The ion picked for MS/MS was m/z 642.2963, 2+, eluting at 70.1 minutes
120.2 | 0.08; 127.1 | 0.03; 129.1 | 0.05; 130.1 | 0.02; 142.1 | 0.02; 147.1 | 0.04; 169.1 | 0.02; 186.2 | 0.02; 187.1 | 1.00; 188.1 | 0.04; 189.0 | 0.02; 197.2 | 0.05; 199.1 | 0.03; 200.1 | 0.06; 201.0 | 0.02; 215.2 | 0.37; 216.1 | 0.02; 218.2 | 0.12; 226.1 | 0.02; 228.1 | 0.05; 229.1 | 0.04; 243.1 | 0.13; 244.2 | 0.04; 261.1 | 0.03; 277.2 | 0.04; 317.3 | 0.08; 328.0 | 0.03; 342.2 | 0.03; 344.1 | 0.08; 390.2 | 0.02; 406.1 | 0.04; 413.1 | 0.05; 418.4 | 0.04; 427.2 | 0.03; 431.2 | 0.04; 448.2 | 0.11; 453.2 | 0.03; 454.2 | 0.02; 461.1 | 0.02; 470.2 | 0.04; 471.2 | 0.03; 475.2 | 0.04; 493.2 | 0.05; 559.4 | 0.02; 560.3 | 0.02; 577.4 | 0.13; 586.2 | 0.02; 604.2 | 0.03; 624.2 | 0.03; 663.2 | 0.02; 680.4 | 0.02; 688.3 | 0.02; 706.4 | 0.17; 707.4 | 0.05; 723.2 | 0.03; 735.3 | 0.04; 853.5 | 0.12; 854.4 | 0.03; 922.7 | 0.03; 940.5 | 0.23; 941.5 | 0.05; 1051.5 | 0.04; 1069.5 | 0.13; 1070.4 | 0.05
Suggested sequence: DVESFEEMVAK - secure
Modified residues: none; Formula: C55H86N12O21S; Calculated mass: 1282.5751 Da; Precursor mass error: +2.3 ppm; Intensity explained: 71%; Backbone bonds with an ion: 9 of 10; Residues the ladder does not order: D1-V2
Fragment annotation:
imm F 120.2
y1-H2O 129.1
y1 147.1
a2 187.1
b2-H2O 197.2
b2 215.2
y2 218.2
y3 317.3
b3 344.1
b4-H2O 413.1
y7^2 427.2
b4 431.2
y4 448.2
y5-H2O 559.4
y5 577.4
y6-H2O 688.3
y6 706.4
b6 707.4
y7 853.5
y7 iso1 854.4
y8 940.5
y8 iso1 941.5
y9-H2O 1051.5
y9 1069.5
y9 iso1 1070.4

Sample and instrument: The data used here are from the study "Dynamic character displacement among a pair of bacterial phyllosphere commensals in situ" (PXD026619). Species in the dataset: Rhizobium sp. Leaf68 and Sphingomonas sp. Leaf257. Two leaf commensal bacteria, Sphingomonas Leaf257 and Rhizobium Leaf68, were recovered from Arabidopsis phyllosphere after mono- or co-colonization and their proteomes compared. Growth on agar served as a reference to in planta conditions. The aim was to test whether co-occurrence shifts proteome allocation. The protease here was trypsin. Fragmentation: HCD; instrument: Orbitrap Fusion. Fragment masses are of low resolution, good to about 0.5 m/z.